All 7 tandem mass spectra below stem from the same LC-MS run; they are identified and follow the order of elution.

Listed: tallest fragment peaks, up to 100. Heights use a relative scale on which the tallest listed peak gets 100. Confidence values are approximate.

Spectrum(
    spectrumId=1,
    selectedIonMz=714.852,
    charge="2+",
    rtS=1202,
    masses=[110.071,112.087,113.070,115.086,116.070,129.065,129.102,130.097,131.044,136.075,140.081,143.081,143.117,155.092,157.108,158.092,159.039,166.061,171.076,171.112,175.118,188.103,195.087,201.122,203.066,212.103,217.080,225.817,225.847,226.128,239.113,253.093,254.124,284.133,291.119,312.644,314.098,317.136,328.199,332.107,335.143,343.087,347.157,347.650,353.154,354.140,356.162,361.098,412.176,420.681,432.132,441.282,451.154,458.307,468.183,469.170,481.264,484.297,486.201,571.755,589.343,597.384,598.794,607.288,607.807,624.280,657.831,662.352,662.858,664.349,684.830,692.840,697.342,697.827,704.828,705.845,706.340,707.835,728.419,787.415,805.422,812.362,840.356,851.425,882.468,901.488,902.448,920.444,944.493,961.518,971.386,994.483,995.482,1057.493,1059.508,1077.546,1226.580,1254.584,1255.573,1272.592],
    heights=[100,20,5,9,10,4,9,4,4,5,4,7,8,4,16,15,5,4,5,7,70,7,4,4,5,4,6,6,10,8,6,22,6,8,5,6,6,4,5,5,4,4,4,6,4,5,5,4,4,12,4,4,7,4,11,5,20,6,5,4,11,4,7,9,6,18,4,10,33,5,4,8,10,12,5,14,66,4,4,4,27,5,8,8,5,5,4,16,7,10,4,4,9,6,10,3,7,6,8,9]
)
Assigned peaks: 175.118 = y1 +R, 458.307 = y4 +LGL, 589.343 = y5 +M, 805.422 = y7 +SE, 920.444 = y8 +D, 1057.493 = y9 +H, 1272.592 = y11 +NT, 624.280 = b5, 356.162 = b6^2+ +S, 840.356 = b7 +E, 420.681 = b7^2+, 971.386 = b8 +M, 486.201 = b8^2+, 1254.584 = b11 +LGL, 157.108 = y1-H2O, 158.092 = y1-NH3, 328.199 = y3-NH3, 441.282 = y4-NH3, 787.415 = y7-H2O, 1255.573 = y11-NH3, 254.124 = b2-NH3, 347.157 = b6-H2O^2+, 347.650 = b6-NH3^2+, 812.362 = a7, 1226.580 = a11, 705.845 = precursor-H2O^2+, 706.340 = precursor-NH3^2+, 143.117 = int LG-CO, 171.112 = int LG, 203.066 = int DS, 217.080 = int SE, 239.113 = int TH, 253.093 = int HD, 314.098 = int DSE-H2O, 332.107 = int DSE, 335.143 = int NTH-H2O, 353.154 = int NTH, 354.140 = int THD, 468.183 = int NTHD, 110.071 = immonium H, 112.087 = immonium R-NH3
Interpretation: RNTHDSEMLGLR
Est. probability: 99%
Next best: none
Explained intensity: 59%; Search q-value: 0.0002; Measured neutral mass: 1427.689 Da

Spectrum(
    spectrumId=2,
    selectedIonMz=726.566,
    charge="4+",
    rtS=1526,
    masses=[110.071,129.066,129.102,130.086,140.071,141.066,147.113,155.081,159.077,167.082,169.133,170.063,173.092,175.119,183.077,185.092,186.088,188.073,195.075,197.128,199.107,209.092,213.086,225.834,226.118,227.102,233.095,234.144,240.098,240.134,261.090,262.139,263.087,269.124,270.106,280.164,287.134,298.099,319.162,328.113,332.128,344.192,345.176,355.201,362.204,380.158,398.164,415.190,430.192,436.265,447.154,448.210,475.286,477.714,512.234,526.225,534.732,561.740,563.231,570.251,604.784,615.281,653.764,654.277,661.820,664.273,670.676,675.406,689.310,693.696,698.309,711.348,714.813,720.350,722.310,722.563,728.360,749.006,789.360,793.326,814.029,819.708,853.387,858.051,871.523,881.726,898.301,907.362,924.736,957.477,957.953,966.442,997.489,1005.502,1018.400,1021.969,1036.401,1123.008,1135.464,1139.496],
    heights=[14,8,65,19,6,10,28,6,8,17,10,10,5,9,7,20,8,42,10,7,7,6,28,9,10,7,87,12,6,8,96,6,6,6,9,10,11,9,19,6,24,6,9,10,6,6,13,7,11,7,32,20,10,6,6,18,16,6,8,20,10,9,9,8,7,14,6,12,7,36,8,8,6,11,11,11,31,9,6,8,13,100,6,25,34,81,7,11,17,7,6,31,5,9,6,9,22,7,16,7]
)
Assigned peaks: 147.113 = y1 +K, 262.139 = y2 +D, 319.162 = y3 +G, 448.210 = y4 +E, 563.231 = y5 +D, 664.273 = y6 +T, 793.326 = y7 +E, 907.362 = y8 +N, 1036.401 = y9 +E, 1135.464 = y10 +V, 689.310 = y12^2+ +NK, 789.360 = y14^2+ +AE, 853.387 = y15^2+ +K, 966.442 = y17^2+ +PE, 1123.008 = y20^2+ +GQQ, 749.006 = y20^3+, 819.708 = y22^3+ +PD, 858.051 = y23^3+ +D, 881.726 = y24^3+ +A, 924.736 = y25^3+ +E, 261.090 = b2 +ME, 332.128 = b3 +A, 447.154 = b4 +D, 129.102 = y1-H2O, 130.086 = y1-NH3, 430.192 = y4-H2O, 1018.400 = y9-H2O, 1021.969 = y18-NH3^2+, 233.095 = a2, 722.310 = precursor-NH3^4+, 185.092 = int DP-CO, 186.088 = int GQ, 199.107 = int PE-CO, 209.092 = int PE-H2O, 213.086 = int DP, 226.118 = int QP, 227.102 = int PE, 270.106 = int PDG, 328.113 = int DPD, 398.164 = int PDGQ, 526.225 = int PDGQQ, 722.563 = precursor-NH3^4+ iso1
Interpretation: MEADPDGQQPEKAENKVENETDEGDK
Est. probability: 99%
Next best: none
Explained intensity: 61%; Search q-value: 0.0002; Measured neutral mass: 2902.235 Da

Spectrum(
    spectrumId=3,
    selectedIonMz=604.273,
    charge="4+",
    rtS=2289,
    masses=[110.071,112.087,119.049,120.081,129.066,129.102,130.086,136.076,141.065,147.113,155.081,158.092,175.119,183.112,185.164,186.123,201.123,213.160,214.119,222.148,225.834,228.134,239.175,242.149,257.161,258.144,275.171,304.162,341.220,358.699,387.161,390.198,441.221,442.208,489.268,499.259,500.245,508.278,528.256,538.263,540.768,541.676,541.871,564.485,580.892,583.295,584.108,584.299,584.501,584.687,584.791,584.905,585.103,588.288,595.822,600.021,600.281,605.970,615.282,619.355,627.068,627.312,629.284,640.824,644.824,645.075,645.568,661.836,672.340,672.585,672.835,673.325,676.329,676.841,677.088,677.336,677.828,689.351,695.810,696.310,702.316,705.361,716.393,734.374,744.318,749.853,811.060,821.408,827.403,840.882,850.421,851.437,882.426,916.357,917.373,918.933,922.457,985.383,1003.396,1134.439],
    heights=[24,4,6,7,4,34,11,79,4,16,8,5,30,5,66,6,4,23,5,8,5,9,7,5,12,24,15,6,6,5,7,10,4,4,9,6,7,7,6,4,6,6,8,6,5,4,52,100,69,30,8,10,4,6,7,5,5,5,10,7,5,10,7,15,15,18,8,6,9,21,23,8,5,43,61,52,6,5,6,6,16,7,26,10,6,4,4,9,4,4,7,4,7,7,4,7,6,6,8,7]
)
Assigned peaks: 175.119 = y1 +R, 619.355 = y6, 734.374 = y7 +D, 821.408 = y8 +S, 922.457 = y9 +T, 540.768 = y11^2+ +SA, 640.824 = y13^2+ +IS, 749.853 = y15^2+ +SM, 387.161 = b3 +RDD, 500.245 = b4 +I, 629.284 = b5 +E, 744.318 = b6 +D, 916.357 = b8 +GD, 1003.396 = b9 +S, 1134.439 = b10 +M, 158.092 = y1-NH3, 985.383 = b9-H2O, 600.021 = precursor-NH3^4+, 112.087 = immonium R-NH3
Interpretation: RDDIEDGDSMISSATSDTGSAKR
Est. probability: 90%
Next best: none
Explained intensity: 12%; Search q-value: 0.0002; Measured neutral mass: 2413.063 Da

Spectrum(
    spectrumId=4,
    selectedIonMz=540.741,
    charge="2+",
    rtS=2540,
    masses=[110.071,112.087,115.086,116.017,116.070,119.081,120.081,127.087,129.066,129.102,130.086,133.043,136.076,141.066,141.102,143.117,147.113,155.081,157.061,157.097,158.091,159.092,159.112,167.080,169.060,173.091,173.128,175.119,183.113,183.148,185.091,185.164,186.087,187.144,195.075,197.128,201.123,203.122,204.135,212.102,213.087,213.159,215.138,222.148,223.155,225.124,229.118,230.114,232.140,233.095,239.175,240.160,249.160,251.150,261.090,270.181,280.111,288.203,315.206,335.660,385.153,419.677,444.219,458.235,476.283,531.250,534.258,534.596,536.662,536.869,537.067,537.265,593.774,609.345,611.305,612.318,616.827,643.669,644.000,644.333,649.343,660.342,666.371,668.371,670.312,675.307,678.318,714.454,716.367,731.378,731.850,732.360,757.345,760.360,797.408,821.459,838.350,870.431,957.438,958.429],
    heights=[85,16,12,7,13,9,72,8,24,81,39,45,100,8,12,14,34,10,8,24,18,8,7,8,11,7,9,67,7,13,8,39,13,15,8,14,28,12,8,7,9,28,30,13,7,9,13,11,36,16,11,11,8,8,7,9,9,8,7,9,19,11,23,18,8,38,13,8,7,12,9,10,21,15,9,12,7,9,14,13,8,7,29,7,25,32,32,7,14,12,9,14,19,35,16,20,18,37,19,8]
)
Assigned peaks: 175.119 = y1 +R, 232.140 = y2 +G, 444.219 = y4 +PD, 531.250 = y5 +S, 678.318 = y6 +F, 838.350 = y7 +C[+57.0215], 419.677 = y7^2+, 158.091 = y1-NH3, 225.124 = b2-H2O, 385.153 = b3-H2O, 215.138 = a2, 112.087 = immonium R-NH3, 120.081 = immonium F, 133.043 = immonium C(cam)
Interpretation: ELC[+57.0215]FSPDGR
Est. probability: 99%
Next best: none
Explained intensity: 24%; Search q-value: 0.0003; Measured neutral mass: 1079.467 Da

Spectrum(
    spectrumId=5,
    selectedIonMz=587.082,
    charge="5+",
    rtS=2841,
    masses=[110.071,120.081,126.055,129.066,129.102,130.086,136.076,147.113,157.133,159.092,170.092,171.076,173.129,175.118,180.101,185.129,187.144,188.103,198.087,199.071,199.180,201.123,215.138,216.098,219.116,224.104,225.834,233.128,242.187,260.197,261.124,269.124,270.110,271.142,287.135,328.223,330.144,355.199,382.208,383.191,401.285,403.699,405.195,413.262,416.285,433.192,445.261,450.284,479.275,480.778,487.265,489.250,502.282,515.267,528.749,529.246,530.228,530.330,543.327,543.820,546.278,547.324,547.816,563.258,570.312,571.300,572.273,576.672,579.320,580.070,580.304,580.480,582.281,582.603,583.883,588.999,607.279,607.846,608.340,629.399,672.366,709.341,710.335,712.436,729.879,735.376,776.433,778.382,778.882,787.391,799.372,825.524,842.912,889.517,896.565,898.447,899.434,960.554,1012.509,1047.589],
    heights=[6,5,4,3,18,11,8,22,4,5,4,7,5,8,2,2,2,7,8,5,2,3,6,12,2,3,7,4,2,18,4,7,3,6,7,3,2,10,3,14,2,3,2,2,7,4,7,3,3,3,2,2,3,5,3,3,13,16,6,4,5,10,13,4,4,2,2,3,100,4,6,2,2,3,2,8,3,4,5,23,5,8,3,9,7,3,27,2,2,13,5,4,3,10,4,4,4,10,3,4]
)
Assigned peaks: 147.113 = y1 +K, 450.284 = y7^2+, 543.327 = y8^2+ +W, 607.846 = y9^2+ +E, 672.366 = y10^2+ +E, 729.879 = y11^2+ +D, 787.391 = y12^2+ +D, 433.192 = b4, 546.278 = b5 +I, 709.341 = b6 +Y, 403.699 = b7^2+ +P, 528.749 = b9^2+ +YS, 572.273 = b10^2+ +S, 530.228 = b14^3+, 129.102 = y1-H2O, 130.086 = y1-NH3, 778.382 = y12-H2O^2+, 778.882 = y12-NH3^2+, 842.912 = y13-NH3^2+, 563.258 = b10-H2O^2+, 110.071 = immonium H, 136.076 = immonium Y, 159.092 = immonium W
Interpretation: ASHHIYPYSSSQDDEEWLRPVMRK
Est. probability: 99%
Next best: none
Explained intensity: 23%; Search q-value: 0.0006; Measured neutral mass: 2930.374 Da

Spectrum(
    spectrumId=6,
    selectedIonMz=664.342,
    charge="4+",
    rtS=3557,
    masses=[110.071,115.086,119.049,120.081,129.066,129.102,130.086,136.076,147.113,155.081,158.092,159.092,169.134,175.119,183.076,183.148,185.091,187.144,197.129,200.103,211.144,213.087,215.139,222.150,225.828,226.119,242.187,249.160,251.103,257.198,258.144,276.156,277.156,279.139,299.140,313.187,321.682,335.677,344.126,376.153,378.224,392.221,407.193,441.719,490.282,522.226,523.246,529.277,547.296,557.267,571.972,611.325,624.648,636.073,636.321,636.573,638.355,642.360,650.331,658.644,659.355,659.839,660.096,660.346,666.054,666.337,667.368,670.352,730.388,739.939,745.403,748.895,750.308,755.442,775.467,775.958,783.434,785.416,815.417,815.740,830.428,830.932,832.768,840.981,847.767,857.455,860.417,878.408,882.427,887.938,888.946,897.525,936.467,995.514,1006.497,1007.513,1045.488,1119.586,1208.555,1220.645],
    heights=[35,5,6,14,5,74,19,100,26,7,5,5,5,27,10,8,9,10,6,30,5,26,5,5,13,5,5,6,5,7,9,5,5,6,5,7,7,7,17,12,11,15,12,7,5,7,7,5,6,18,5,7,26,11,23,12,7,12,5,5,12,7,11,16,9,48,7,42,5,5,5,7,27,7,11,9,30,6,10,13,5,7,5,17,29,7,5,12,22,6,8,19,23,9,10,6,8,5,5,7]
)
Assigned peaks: 147.113 = y1 +K, 276.156 = y2 +E, 407.193 = y3 +M, 522.226 = y4 +D, 750.308 = y6 +PM, 878.408 = y7 +K, 1006.497 = y8 +K, 1119.586 = y9 +I, 1220.645 = y10 +T, 667.368 = y11^2+ +L, 748.895 = y12^2+ +Y, 830.428 = y13^2+ +Y, 887.938 = y14^2+ +D, 936.467 = y15^2+ +P, 624.648 = y15^3+, 815.417 = y20^3+, 847.767 = y21^3+ +P, 636.073 = y21^4+, 211.144 = b2 +LP, 670.352 = b6, 335.677 = b6^2+, 783.434 = b7 +L, 392.221 = b7^2+, 995.514 = b9 +PD, 129.102 = y1-H2O, 130.086 = y1-NH3, 258.144 = y2-H2O, 183.148 = a2, 642.360 = a6, 755.442 = a7, 659.839 = precursor-H2O^4+, 660.096 = precursor-NH3^4+, 344.126 = int PMD, 376.153 = int PDY, 557.267 = int PSRSE, 136.076 = immonium Y, 636.321 = y21^4+ iso1, 636.573 = y21^4+ iso2, 660.346 = precursor-NH3^4+ iso1, 830.932 = y13^2+ iso1
Interpretation: LPSRSELPDYYLTIKKPMDMEK
Est. probability: 99%
Next best: none
Explained intensity: 54%; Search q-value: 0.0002; Measured neutral mass: 2653.339 Da

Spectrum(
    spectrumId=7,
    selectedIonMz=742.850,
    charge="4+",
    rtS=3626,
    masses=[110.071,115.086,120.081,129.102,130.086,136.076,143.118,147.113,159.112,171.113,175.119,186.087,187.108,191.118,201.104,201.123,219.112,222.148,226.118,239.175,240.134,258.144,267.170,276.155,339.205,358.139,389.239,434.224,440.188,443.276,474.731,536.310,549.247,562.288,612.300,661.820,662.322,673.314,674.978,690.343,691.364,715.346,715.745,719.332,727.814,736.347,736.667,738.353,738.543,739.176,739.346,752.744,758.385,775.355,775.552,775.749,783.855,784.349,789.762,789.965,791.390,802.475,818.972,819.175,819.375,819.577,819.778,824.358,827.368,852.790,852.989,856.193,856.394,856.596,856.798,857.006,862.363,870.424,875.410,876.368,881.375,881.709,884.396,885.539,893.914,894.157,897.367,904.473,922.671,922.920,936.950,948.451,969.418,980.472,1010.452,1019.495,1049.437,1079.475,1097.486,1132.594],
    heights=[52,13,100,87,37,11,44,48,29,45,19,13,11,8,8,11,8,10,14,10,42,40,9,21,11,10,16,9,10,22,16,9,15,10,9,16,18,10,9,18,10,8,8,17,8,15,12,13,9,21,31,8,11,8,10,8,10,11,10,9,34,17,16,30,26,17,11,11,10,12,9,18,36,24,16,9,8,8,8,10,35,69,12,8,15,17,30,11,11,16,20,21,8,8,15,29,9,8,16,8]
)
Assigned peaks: 147.113 = y1 +K, 434.224 = y4 +DTA, 562.288 = y5 +Q, 690.343 = y6 +Q, 791.390 = y7 +T, 904.473 = y8 +I, 1019.495 = y9 +D, 1132.594 = y10 +L, 758.385 = y14^2+, 936.950 = y17^2+ +PME, 980.472 = y18^2+ +S, 440.188 = b4, 129.102 = y1-H2O, 130.086 = y1-NH3, 201.123 = y2-NH3, 673.314 = y6-NH3, 1079.475 = b11-NH3, 738.353 = precursor-H2O^4+, 110.071 = immonium H
Interpretation: TSNHVGNGEISPMEPQGTLDITQQDTAK
Est. probability: 90%
Next best: none
Explained intensity: 24%; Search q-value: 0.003; Measured neutral mass: 2967.371 Da

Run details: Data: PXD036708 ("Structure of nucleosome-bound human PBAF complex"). Sample species: Homo sapiens. Digested with trypsin. Acquisition details: instrument Q Exactive, fragmentation HCD.